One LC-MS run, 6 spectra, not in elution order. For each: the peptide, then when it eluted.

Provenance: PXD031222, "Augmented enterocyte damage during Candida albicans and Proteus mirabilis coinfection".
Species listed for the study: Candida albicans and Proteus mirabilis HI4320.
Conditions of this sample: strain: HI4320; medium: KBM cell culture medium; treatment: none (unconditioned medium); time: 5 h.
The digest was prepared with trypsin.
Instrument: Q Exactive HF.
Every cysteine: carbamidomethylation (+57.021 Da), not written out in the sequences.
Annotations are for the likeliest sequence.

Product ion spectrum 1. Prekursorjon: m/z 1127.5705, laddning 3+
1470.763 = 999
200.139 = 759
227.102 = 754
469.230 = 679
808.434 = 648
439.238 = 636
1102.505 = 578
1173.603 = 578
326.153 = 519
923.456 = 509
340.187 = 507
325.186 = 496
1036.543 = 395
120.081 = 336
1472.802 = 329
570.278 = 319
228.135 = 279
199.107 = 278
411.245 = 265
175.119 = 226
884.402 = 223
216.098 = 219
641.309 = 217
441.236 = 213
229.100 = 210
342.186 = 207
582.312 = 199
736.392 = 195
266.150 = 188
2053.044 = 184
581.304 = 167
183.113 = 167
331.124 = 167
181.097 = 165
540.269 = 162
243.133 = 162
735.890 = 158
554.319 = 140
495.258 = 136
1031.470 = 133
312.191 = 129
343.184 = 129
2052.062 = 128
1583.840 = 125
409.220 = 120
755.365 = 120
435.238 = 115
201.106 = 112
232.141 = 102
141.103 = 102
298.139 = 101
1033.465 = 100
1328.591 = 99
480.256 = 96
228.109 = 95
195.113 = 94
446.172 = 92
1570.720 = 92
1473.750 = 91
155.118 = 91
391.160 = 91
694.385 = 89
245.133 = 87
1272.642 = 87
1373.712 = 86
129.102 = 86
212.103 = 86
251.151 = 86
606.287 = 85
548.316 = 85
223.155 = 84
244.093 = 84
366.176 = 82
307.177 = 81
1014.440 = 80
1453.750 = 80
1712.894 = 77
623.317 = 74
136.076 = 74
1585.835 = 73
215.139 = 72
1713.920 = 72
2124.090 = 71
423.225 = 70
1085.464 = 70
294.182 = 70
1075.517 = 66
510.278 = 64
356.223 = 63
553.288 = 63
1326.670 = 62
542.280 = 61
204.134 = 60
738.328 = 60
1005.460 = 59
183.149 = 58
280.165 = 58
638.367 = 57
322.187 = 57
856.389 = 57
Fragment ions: [(175.119, "y1"), (322.187, "y2"), (409.220, "y3"), (480.256, "y4"), (581.304, "y5"), (694.385, "y6"), (808.434, "y7"), (923.456, "y8"), (1036.543, "y9"), (1173.603, "y10"), (1373.712, "y12"), (1470.763, "y13"), (735.890, "y13 2+"), (1583.840, "y14"), (1712.894, "y15"), (2052.062, "y18"), (228.135, "b2"), (325.186, "b3"), (553.288, "b5"), (1453.750, "y13-NH3"), (307.177, "b3-H2O"), (200.139, "a2"), (294.182, "int(LPT-H2O)"), (298.139, "int(APE)"), (312.191, "int(LPT)"), (326.153, "int(PPM)"), (340.187, "int(PEL)"), (342.186, "int(PMI)"), (366.176, "int(HID)"), (391.160, "int(NEF)"), (439.238, "int(LPPM)"), (441.236, "int(ELPT)"), (446.172, "int(MANE)"), (469.230, "int(PELE)"), (548.316, "int(PTVHI)"), (570.278, "int(PPMIM)"), (582.312, "int(PELEL)"), (120.081, "immonium F"), (736.392, "y13 2+ 13C")]
Peptide: NLPPMIMANEFAPELELPTVHIDNLTASFR
Conf.: 99%
Retention time: 172.7 min

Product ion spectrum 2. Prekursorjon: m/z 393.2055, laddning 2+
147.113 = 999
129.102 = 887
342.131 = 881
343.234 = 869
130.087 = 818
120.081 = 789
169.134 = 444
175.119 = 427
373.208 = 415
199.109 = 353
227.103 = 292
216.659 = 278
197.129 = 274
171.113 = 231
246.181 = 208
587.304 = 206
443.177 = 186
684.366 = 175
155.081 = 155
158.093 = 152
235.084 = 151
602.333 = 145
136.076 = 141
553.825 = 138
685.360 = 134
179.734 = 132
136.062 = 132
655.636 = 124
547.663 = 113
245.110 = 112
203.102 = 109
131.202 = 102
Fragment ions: [(147.113, "y1"), (246.181, "y2"), (343.234, "y3"), (587.304, "y5"), (199.109, "b2"), (443.177, "b4"), (129.102, "y1-H2O"), (130.087, "y1-NH3"), (171.113, "a2"), (342.131, "int(PED)")]
Peptide: TPEDPVK
Conf.: 99%
Retention time: 18.4 min

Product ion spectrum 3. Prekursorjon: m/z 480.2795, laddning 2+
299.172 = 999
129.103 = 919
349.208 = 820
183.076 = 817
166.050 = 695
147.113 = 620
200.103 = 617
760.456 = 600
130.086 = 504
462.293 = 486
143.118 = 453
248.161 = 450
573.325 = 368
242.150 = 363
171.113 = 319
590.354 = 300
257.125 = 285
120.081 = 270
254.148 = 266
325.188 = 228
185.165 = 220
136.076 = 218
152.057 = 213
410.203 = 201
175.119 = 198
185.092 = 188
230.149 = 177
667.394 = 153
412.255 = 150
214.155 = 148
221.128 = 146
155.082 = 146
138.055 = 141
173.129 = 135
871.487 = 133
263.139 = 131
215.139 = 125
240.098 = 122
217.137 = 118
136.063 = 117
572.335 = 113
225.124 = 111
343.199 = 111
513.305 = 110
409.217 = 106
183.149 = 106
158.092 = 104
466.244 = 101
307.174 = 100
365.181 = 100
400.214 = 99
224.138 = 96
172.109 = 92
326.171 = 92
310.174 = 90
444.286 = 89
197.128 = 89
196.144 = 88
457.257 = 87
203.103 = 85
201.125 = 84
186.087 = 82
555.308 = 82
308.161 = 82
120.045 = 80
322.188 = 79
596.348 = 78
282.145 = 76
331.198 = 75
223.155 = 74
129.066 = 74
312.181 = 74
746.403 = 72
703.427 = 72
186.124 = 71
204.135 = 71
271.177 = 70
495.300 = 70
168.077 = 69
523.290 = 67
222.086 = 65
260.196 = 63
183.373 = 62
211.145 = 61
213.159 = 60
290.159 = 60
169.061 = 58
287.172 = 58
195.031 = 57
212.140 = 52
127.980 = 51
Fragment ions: [(147.113, "y1"), (248.161, "y2"), (349.208, "y3"), (462.293, "y4"), (590.354, "y5"), (760.456, "y7"), (200.103, "b2"), (257.125, "b3"), (129.103, "y1-H2O"), (130.086, "y1-NH3"), (230.149, "y2-H2O"), (331.198, "y3-H2O"), (444.286, "y4-H2O"), (572.335, "y5-H2O"), (573.325, "y5-NH3"), (871.487, "y8-NH3"), (183.076, "b2-NH3"), (240.098, "b3-NH3"), (172.109, "a2"), (299.172, "int(QGI)"), (325.188, "int(QLT-H2O)"), (343.199, "int(QLT)"), (412.255, "int(GIQL)")]
Peptide: AQGIQLTTK
Conf.: 99%
Retention time: 27.9 min

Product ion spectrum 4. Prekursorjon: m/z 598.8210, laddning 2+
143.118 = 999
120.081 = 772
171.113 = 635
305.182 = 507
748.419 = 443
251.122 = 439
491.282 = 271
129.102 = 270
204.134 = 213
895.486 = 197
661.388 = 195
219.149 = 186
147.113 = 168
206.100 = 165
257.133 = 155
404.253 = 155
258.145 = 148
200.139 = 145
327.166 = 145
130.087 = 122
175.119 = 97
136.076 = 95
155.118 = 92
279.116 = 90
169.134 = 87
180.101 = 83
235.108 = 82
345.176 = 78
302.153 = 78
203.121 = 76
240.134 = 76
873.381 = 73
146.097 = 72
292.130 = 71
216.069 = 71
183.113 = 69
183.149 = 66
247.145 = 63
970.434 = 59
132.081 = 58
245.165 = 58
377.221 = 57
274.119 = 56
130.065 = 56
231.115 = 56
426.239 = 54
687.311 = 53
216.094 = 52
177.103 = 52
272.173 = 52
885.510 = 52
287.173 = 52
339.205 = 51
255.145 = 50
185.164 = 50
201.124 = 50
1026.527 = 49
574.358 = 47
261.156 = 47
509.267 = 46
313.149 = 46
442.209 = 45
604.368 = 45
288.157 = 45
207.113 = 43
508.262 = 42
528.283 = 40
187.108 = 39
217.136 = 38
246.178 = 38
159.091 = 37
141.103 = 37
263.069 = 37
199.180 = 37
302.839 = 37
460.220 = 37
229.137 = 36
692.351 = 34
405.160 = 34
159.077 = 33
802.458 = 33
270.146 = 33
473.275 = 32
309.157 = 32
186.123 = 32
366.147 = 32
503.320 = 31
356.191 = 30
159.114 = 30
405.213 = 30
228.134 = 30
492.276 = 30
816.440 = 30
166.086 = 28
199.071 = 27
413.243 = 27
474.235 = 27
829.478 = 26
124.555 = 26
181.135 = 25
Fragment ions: [(147.113, "y1"), (204.134, "y2"), (305.182, "y3"), (404.253, "y4"), (491.282, "y5"), (604.368, "y6"), (661.388, "y7"), (748.419, "y8"), (895.486, "y9"), (1026.527, "y10"), (171.113, "b2"), (302.153, "b3"), (129.102, "y1-H2O"), (130.087, "y1-NH3"), (186.123, "y2-H2O"), (187.108, "y2-NH3"), (287.173, "y3-H2O"), (288.157, "y3-NH3"), (473.275, "y5-H2O"), (143.118, "a2"), (159.077, "int(TG)"), (183.113, "int(LS-H2O)"), (201.124, "int(LS)"), (203.121, "int(VM-CO)"), (207.113, "int(FS-CO)"), (231.115, "int(VM)"), (235.108, "int(FS)"), (240.134, "int(SGL-H2O)"), (251.122, "int(MF-CO)"), (258.145, "int(SGL)"), (274.119, "int(FSG-H2O)"), (279.116, "int(MF)"), (292.130, "int(FSG)"), (345.176, "int(SGLS)"), (366.147, "int(MFS)"), (405.213, "int(FSGL)"), (120.081, "immonium F")]
Peptide: AVMFSGLSVTGK
Conf.: 99%
Retention time: 80.5 min

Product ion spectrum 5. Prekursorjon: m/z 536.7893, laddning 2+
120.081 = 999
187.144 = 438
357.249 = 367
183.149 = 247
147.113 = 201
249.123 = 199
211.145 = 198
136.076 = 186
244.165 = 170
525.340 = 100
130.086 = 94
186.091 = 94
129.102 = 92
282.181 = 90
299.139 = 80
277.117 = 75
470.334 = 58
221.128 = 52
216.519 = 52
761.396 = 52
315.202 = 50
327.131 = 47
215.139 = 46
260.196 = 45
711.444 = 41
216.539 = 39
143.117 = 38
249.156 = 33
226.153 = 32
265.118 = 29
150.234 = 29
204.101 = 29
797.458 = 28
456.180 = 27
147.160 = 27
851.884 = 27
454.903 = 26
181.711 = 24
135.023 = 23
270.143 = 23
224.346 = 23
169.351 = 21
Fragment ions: [(147.113, "y1"), (260.196, "y2"), (357.249, "y3"), (470.334, "y4"), (277.117, "b2"), (129.102, "y1-H2O"), (130.086, "y1-NH3"), (249.123, "a2"), (183.149, "int(IP-CO)"), (211.145, "int(IP)"), (299.139, "int(YY-CO)"), (327.131, "int(YY)"), (120.081, "immonium F"), (136.076, "immonium Y")]
Peptide: FEYYIPIK
Conf.: 99%
Retention time: 101.9 min

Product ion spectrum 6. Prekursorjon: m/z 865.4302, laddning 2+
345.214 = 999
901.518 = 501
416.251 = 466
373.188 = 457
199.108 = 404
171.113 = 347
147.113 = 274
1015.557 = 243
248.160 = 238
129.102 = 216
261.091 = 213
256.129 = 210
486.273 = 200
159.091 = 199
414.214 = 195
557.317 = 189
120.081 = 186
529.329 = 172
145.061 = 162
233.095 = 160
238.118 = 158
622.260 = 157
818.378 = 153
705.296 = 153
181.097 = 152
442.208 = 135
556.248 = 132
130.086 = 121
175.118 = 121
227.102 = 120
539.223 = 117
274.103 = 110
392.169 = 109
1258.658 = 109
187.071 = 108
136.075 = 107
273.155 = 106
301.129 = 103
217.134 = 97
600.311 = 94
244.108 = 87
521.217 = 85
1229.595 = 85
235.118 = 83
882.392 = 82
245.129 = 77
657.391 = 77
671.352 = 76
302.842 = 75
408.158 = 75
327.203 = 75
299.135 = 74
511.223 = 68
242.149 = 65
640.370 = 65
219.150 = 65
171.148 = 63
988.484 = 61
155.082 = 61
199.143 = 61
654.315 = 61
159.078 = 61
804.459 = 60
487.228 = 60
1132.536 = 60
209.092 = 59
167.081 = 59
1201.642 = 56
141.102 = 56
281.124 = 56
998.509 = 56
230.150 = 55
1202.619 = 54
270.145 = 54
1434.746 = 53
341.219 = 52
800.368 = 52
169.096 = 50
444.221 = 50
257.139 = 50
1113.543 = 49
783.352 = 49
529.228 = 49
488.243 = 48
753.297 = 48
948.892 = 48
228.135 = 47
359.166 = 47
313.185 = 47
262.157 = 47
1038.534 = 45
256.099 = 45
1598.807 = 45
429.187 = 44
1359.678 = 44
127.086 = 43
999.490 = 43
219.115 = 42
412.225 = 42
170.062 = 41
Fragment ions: [(147.113, "y1"), (248.160, "y2"), (345.214, "y3"), (416.251, "y4"), (529.329, "y5"), (657.391, "y6"), (804.459, "y7"), (901.518, "y8"), (1015.557, "y9"), (1201.642, "y10"), (1258.658, "y11"), (145.061, "b2"), (274.103, "b3"), (529.228, "b6"), (129.102, "y1-H2O"), (130.086, "y1-NH3"), (230.150, "y2-H2O"), (327.203, "y3-H2O"), (640.370, "y6-NH3"), (671.352, "y12-H2O 2+"), (238.118, "int(PTG-H2O)"), (256.129, "int(PTG)"), (270.145, "int(APT)"), (313.185, "int(QLA)"), (373.188, "int(PFQ)"), (442.208, "int(PTGW)"), (486.273, "int(PFQL)"), (487.228, "int(NPFQ)"), (556.248, "int(PTGWN)"), (120.081, "immonium F"), (159.091, "immonium W")]
Peptide: SGEPTGWNPFQLAPTK
Conf.: 99%
Retention time: 134.9 min